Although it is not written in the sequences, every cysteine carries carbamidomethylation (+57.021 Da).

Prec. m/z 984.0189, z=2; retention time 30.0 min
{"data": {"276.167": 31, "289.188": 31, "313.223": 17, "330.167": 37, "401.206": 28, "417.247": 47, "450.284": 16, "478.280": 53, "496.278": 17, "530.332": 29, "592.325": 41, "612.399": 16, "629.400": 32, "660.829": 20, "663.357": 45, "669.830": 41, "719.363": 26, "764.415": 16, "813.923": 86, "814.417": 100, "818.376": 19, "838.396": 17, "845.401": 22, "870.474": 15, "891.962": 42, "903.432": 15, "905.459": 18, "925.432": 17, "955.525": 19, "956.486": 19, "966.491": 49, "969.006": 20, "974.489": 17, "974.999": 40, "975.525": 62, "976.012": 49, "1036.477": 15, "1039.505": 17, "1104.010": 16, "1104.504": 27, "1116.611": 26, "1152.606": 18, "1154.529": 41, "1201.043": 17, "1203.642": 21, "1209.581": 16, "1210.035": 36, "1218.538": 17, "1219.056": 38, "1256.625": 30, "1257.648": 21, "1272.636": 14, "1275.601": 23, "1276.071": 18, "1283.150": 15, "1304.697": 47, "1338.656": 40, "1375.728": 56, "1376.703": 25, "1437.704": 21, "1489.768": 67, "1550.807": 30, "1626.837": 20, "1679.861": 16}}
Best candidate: AIGVHNATSGMLADVIQAAK
Match confidence: 0.50
Runners-up: AIGVHNATSGMIADVIQAAK, 0.50
The I/L forms fit the peaks equally well.
Measured neutral mass: 1966.023 Da
Peaks accounted for under the best match: 289.19 -> y3, 417.25 -> y4, 450.28 -> a5, 478.28 -> b5, 530.33 -> y5, 592.33 -> b6, 629.40 -> y6, 660.83 -> b14-18(2+), 663.36 -> b7, 669.83 -> b14(2+), 719.36 -> b15(2+), 764.42 -> b8, 813.92 -> y16(2+), 814.42 -> y16(2+) 13C, 891.96 -> y18(2+), 975.53 -> precursor-17(2+), 1039.51 -> b11, 1116.61 -> y11, 1152.61 -> b12, 1203.64 -> y12, 1304.70 -> y13, 1338.66 -> b14, 1375.73 -> y14, 1437.70 -> b15, 1489.77 -> y15, 1550.81 -> b16, 1626.84 -> y16

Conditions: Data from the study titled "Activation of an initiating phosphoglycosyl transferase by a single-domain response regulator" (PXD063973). Organism(s): Myxococcus xanthus DK 1622. Experimental condition: strain: DK1622 background; material: cells. Digest: trypsin. Fragmentation was carried out by HCD, with Orbitrap Exploris 480 as the instrument.